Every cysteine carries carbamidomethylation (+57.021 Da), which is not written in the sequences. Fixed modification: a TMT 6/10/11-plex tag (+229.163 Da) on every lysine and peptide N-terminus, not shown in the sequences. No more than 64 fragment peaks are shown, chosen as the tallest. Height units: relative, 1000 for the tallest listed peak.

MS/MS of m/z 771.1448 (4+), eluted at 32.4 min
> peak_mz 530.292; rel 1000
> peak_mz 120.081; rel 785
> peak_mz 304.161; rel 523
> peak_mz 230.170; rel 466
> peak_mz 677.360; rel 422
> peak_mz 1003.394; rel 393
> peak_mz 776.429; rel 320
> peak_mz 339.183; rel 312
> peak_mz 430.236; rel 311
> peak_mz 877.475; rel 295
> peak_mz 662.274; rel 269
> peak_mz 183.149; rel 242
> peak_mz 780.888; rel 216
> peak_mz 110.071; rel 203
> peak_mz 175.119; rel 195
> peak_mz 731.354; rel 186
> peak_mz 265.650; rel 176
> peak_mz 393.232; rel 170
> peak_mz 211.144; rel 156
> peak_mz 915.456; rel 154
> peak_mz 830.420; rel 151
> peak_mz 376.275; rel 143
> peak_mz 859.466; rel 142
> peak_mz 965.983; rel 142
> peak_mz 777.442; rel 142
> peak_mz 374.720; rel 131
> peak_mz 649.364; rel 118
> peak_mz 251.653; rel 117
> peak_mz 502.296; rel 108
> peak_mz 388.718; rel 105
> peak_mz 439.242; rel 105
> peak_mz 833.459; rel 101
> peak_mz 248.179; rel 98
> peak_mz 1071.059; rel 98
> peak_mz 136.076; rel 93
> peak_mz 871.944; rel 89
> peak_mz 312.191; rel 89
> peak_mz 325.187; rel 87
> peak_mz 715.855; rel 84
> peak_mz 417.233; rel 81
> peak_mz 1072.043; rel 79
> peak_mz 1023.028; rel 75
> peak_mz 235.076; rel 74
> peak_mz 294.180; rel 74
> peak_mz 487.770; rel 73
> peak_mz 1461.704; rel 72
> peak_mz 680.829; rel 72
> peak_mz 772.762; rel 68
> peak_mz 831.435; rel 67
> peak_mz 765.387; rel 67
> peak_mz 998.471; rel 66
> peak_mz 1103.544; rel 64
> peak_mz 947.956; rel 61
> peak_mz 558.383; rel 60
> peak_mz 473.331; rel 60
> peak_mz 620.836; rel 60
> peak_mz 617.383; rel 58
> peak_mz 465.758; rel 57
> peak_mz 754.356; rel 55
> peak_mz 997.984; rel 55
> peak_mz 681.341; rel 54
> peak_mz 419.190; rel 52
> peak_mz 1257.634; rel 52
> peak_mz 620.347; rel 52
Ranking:
  YHFVTPLTSM[Oxidation]VVTKPEDNEDER: almost certain
Mods: oxidation on M10
Molecular formula: C130[13C]8H215N31[15N]2O44S
Theoretical neutral mass: 3080.5530 Da
Error: -1.0 ppm
Intensity explained: 78%
Backbone bonds with an ion: 16 of 21
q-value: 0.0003
Protein match: Inter-alpha-trypsin inhibitor heavy chain H3 (ITIH3, Q06033)
Matched peaks:
> peak_mz 530.292; rel 1000; assignment b2
> peak_mz 120.081; rel 785; assignment imm(F)
> peak_mz 304.161; rel 523; assignment y2
> peak_mz 230.170; rel 466; assignment intact tag
> peak_mz 677.360; rel 422; assignment b3
> peak_mz 1003.394; rel 393; assignment y8
> peak_mz 776.429; rel 320; assignment b4
> peak_mz 339.183; rel 312; assignment b3++
> peak_mz 430.236; rel 311; assignment b5-H2O++
> peak_mz 877.475; rel 295; assignment b5
> peak_mz 662.274; rel 269; assignment y5
> peak_mz 183.149; rel 242; assignment internal PL-CO
> peak_mz 780.888; rel 216; assignment y11++
> peak_mz 110.071; rel 203; assignment imm(H)
> peak_mz 175.119; rel 195; assignment y1
> peak_mz 731.354; rel 186; assignment y10++
> peak_mz 265.650; rel 176; assignment b2++
> peak_mz 393.232; rel 170; assignment b1
> peak_mz 211.144; rel 156; assignment internal PL
> peak_mz 915.456; rel 154; assignment ?
> peak_mz 830.420; rel 151; assignment y12++
> peak_mz 376.275; rel 143; assignment ?
> peak_mz 859.466; rel 142; assignment b5-H2O
> peak_mz 965.983; rel 142; assignment y15-CH4SO++
> peak_mz 777.442; rel 142; assignment ?
> peak_mz 374.720; rel 131; assignment ?
> peak_mz 649.364; rel 118; assignment a3
> peak_mz 251.653; rel 117; assignment ?
> peak_mz 502.296; rel 108; assignment a2
> peak_mz 388.718; rel 105; assignment b4++
> peak_mz 439.242; rel 105; assignment b5++
> peak_mz 833.459; rel 101; assignment ?
> peak_mz 248.179; rel 98; assignment ?
> peak_mz 1071.059; rel 98; assignment ?
> peak_mz 136.076; rel 93; assignment imm(Y)
> peak_mz 871.944; rel 89; assignment ?
> peak_mz 312.191; rel 89; assignment internal TPL
> peak_mz 325.187; rel 87; assignment ?
> peak_mz 715.855; rel 84; assignment ?
> peak_mz 417.233; rel 81; assignment ?
> peak_mz 1072.043; rel 79; assignment ?
> peak_mz 1023.028; rel 75; assignment ?
> peak_mz 235.076; rel 74; assignment internal SM[Oxidation]
> peak_mz 294.180; rel 74; assignment internal TPL-H2O
> peak_mz 487.770; rel 73; assignment b6++
> peak_mz 1461.704; rel 72; assignment y10
> peak_mz 680.829; rel 72; assignment y9++
> peak_mz 772.762; rel 68; assignment ?
> peak_mz 831.435; rel 67; assignment ?
> peak_mz 765.387; rel 67; assignment ?
> peak_mz 998.471; rel 66; assignment ?
> peak_mz 1103.544; rel 64; assignment ?
> peak_mz 947.956; rel 61; assignment ?
> peak_mz 558.383; rel 60; assignment internal VTK
> peak_mz 473.331; rel 60; assignment ?
> peak_mz 620.836; rel 60; assignment ?
> peak_mz 617.383; rel 58; assignment ?
> peak_mz 465.758; rel 57; assignment ?
> peak_mz 754.356; rel 55; assignment ?
> peak_mz 997.984; rel 55; assignment y15++
> peak_mz 681.341; rel 54; assignment ?
> peak_mz 419.190; rel 52; assignment y3
> peak_mz 1257.634; rel 52; assignment ?
> peak_mz 620.347; rel 52; assignment ?

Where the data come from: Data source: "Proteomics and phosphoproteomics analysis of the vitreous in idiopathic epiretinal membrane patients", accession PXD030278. Sample source (organism): Homo sapiens. Conditions of this sample: material: vitreous humor. Protease: trypsin. Acquisition details: instrument Orbitrap Exploris 480, fragmentation HCD.